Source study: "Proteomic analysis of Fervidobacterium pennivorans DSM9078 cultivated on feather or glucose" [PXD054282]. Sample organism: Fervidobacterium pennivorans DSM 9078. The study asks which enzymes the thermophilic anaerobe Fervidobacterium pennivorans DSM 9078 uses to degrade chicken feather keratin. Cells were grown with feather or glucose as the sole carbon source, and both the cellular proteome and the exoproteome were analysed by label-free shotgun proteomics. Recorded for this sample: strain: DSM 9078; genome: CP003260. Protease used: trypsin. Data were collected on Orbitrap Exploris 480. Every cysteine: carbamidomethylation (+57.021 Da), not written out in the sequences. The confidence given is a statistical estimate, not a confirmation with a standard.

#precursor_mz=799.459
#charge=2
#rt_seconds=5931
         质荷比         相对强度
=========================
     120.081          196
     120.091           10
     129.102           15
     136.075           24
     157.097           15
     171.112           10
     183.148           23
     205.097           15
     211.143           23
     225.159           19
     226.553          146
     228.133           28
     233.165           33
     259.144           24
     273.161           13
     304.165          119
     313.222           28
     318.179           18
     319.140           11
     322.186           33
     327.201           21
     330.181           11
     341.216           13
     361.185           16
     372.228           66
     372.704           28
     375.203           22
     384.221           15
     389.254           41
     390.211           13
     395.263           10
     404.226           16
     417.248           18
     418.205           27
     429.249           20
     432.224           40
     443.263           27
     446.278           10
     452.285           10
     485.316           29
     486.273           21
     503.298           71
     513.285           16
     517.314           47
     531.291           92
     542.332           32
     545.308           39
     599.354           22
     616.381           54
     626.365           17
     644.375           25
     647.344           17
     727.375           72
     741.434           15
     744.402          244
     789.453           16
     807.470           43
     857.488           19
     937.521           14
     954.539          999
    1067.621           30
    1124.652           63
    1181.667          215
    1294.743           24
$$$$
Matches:
* VGFIGGIPIPPVERF (high)
Share of listed intensity explained: 75% | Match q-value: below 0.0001 | Taxon: Fervidobacterium pennivorans | Precursor neutral mass: 1596.903 Da | Specificity: one end was not made by the enzyme | Order not fixed by the main ion series: V1-G2, P11-E13, R14-F15
Identified fragments: {"954.539": "y8", "744.402": "y6", "1181.667": "y11", "120.081": "imm(F)", "304.165": "b3", "531.291": "b6", "727.375": "y6-NH3", "503.298": "a6", "1124.652": "y10", "616.381": "a7", "389.254": "a4", "322.186": "y2", "1067.621": "y9", "228.133": "internal IGG", "644.375": "b7", "1294.743": "y12", "211.143": "internal IP", "183.148": "internal IP-CO", "375.203": "internal GFIG", "429.249": "y7²⁺", "857.488": "y7", "417.248": "b4", "318.179": "internal GFI", "626.365": "b7-H2O", "647.344": "y5", "513.285": "b6-H2O", "741.434": "b8", "129.102": "a2", "205.097": "internal GF", "157.097": "b2", "937.521": "y8-NH3", "341.216": "internal IGGI", "171.112": "internal IG"}